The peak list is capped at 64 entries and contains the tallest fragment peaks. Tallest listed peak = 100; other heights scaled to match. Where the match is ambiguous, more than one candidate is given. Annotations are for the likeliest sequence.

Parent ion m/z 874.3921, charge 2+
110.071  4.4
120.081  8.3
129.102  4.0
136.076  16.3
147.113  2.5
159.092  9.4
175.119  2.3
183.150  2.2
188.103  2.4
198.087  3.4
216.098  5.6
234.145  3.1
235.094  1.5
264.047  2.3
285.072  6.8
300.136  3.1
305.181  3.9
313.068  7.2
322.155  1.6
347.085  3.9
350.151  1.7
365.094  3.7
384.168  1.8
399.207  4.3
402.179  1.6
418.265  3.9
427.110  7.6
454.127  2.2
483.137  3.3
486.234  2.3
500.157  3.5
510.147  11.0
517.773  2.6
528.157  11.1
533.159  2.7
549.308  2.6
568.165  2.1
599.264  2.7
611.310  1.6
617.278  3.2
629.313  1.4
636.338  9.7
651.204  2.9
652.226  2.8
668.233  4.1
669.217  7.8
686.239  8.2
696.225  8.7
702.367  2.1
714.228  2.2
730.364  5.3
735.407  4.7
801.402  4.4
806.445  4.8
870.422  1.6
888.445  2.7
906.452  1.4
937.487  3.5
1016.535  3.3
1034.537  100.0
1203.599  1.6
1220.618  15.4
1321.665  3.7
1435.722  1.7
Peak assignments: y(1) at 147.113; y(2) at 234.145; y(3) at 305.181; y(4) at 418.265; y(5) at 549.308; y(6) at 636.338; y(7) at 735.407; y(8) at 806.445; y(9) at 937.487; y(10) at 1034.537; y(10)^2 at 517.773; y(11) at 1220.618; y(12) at 1321.665; b(2) at 313.068; b(3) at 427.110; b(4) at 528.157; y(1)-H2O at 129.102; y(10)-H2O at 1016.535; y(11)-NH3 at 1203.599; b(4)-H2O at 510.147; b(5)-H2O at 696.225; a(2) at 285.072; internal NT-CO at 188.103; internal NT-H2O at 198.087; internal NT at 216.098; internal C[Methylthio]N at 264.047; internal PMA at 300.136; internal C[Methylthio]NT-H2O at 347.085; internal C[Methylthio]NT at 365.094; internal NTW-H2O at 384.168; internal PMAV at 399.207; internal NTW at 402.179; internal PMAVSM at 617.278; immonium Y at 136.076; immonium W at 159.092
Best match: YC[Methylthio]NTWPMAVSMLASK (confident)
Modifications: methylthio (MMTS) blocking on C2 | Formula: C76H118N18O21S4 | Calculated mass: 1746.7602 Da | Mass error: +5.4 ppm | Explained intensity: 76% | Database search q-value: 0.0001 | Source protein: Sorbitol dehydrogenase (Sord, P27867) | Protein positions: 300-314 | Taxon: Rattus norvegicus | Order taken from the database: Y1-C2

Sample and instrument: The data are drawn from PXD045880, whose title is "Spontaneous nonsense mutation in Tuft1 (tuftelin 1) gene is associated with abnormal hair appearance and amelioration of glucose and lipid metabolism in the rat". Species of origin: Rattus norvegicus. Recorded for this sample: strain: BXH6 recombinant inbred; material: liver; genotype: Tuft1 nonsense mutant. The digestion used trypsin. Fragmentation by HCD; spectra measured on Orbitrap Exploris 480.